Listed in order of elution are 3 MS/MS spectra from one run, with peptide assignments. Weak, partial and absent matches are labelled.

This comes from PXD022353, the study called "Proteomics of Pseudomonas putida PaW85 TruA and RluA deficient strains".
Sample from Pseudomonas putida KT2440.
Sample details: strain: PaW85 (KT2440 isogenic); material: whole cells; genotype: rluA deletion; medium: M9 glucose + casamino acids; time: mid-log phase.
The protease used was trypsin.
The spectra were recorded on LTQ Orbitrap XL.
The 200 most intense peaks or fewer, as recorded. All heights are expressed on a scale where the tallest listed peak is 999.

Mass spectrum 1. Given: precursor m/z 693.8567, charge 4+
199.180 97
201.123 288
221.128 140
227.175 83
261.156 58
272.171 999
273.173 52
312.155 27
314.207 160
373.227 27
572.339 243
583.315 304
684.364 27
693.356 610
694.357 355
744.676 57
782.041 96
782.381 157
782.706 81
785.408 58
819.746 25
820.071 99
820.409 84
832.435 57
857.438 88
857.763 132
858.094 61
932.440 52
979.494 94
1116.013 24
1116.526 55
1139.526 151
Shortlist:
1. SLLLLGEGHC[Carbamidomethyl]FRDQVLEAC[Carbamidomethyl]PTLNK via the M+2 peak | 65%
2. SLLLLGEGHC[Carbamidomethyl]FRDQVLEAC[Carbamidomethyl]PTINK via the M+2 peak | 25%
The I/L forms fit the peaks equally well.
Annotation for the leading candidate:
- b2, 201.123
- y2, 261.156
- b3, 314.207
- y5, 572.339
- parent^4+, 693.356
- y20^3+, 782.041
- y20^3+ M+1, 782.381
- y7-18, 785.408
- y21^3+, 819.746
- y22^3+, 857.438
- y8, 932.440
- y19^2+, 1116.013

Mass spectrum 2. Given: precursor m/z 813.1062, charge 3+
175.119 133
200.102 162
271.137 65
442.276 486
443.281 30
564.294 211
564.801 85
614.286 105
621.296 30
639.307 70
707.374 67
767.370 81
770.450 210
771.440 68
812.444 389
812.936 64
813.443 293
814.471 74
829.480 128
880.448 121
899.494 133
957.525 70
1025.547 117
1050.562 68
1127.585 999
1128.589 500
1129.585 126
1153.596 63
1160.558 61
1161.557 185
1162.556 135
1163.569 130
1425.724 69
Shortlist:
1. EQNPAVQIIGLQPM[Oxidation]EGSAIPGIR via the M+3 peak | 90%
PTMs: oxidation on M14
Intensity explained: 25%
Backbone bonds with an ion: 8 of 22
Order not fixed by the main ion series: E1-V6, I9-G10, L11-M14, G16-I19, P20-I22
Annotation:
- y1, 175.119
- y4, 442.276
- y4 M+1, 443.281
- b6-18, 621.296
- b6, 639.307
- b7, 767.370
- y8, 770.450
- b8, 880.448
- y9, 899.494
- b10, 1050.562

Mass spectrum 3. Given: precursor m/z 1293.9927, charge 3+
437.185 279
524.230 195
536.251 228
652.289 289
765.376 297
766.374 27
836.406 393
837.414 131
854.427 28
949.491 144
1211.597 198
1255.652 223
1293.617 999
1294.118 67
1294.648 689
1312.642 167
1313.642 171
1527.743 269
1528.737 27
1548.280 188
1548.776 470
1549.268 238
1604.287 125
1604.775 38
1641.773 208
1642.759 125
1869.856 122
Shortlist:
1. AGNVAAEGAIAVKTDGTSAVLLEVNSQTDFLALQDDFK via the M+1 peak | 90%
PTMs: none
Intensity explained: 53%
Backbone bonds with an ion: 12 of 37
Order not fixed by the main ion series: A1-I10, A11-T14, D15-L22, E23-V24, S26-Q27, D29-F30, D35-K38
Annotation:
- y4, 524.230
- y5, 652.289
- y6, 765.376
- y6 M+1, 766.374
- y7, 836.406
- y7 M+1, 837.414
- b10, 854.427
- y8, 949.491
- y10, 1211.597
- y11, 1312.642
- y24^2+, 1313.642
- y13, 1527.743
- y13 M+1, 1528.737
- b32-18^2+, 1548.776
- b32-18^2+ M+1, 1549.268
- y14, 1641.773
- y16, 1869.856